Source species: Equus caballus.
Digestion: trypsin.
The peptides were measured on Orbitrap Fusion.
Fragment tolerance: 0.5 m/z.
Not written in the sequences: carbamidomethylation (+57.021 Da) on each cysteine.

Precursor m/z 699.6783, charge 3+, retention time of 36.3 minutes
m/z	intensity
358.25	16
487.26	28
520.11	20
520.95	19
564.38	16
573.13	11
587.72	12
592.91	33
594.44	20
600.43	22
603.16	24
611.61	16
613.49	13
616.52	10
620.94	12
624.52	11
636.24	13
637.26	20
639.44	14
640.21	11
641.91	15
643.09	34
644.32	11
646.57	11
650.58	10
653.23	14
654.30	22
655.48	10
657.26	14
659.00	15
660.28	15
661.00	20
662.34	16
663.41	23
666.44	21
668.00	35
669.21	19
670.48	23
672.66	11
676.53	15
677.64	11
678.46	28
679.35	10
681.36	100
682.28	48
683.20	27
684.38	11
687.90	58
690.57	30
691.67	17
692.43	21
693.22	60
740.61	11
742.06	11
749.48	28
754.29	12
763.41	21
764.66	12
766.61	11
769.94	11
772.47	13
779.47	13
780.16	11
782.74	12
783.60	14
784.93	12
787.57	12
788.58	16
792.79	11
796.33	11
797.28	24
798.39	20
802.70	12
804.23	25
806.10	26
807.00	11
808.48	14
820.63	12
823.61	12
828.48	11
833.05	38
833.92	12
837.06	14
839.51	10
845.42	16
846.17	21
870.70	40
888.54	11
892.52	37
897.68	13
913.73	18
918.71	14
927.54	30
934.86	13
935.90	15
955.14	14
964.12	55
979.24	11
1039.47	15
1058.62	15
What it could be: {"GITWKEETLM(+15.99)EYLENPK": "99%"}
PTMs: oxidation on M10; Theoretical neutral mass: 2096.0136 Da; Precursor error: -0.3 ppm; Matched intensity: 22%; Backbone bonds with an ion: 10 of 16; Source protein: Cytochrome c (CYCS, P00004); Location: 57-73; Observed mass: 2096.013 Da; Stretches of unproven order: G1-I2, K5-L9, P16-K17
Ion assignments: y3 at 358.25; y4 at 487.26; y5 at 600.43; y15+++ at 643.09; b11++ at 668.00; b12++ at 749.48; y6 at 763.41; b13++ at 806.10; y13++ at 820.63; b14++ at 870.70; y7 at 892.52; y14++ at 913.73; b15++ at 927.54; y15++ at 964.12; y8 at 1039.47; b9 at 1058.62